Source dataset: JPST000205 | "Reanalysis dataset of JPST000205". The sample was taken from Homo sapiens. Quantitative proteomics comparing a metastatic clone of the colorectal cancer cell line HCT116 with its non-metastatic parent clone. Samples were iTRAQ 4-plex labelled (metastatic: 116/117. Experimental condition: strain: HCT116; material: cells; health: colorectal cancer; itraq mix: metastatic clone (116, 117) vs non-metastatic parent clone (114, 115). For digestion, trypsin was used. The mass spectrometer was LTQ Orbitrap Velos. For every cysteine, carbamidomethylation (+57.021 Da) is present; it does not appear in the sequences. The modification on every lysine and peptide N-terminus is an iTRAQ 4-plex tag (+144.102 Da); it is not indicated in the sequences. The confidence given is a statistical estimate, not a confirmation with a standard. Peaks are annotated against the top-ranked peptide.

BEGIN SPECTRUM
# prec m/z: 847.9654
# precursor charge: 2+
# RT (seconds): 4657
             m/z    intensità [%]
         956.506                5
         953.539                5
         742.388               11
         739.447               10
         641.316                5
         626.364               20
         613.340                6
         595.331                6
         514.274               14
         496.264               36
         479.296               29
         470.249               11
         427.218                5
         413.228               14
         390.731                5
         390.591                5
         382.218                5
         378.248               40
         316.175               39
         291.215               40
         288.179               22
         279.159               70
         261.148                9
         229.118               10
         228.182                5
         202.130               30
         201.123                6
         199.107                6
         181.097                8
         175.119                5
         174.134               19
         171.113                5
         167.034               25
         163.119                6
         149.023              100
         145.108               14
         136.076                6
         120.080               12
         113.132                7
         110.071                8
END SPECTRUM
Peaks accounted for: {"120.080": "imm. F", "171.113": "internal-PT-CO", "174.134": "a1", "181.097": "internal-PT-H2O", "199.107": "internal-PT", "201.123": "internal-TV", "202.130": "b1", "229.118": "internal-VE", "288.179": "a2", "291.215": "y1", "316.175": "b2", "378.248": "y2", "413.228": "b3", "427.218": "internal-PTVE", "479.296": "y3", "496.264": "b4-H2O", "514.274": "b4", "595.331": "b5-H2O", "613.340": "b5", "626.364": "y4", "641.316": "internal-PTVEVD", "739.447": "y5", "742.388": "b6", "953.539": "y7"}
Proposed peptide: GNPTVEVDLFTSK - confident, 99%
Modified residues: only the fixed ones; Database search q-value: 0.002; Protein: Alpha-enolase (ENO1, P06733); Protein positions: 16-28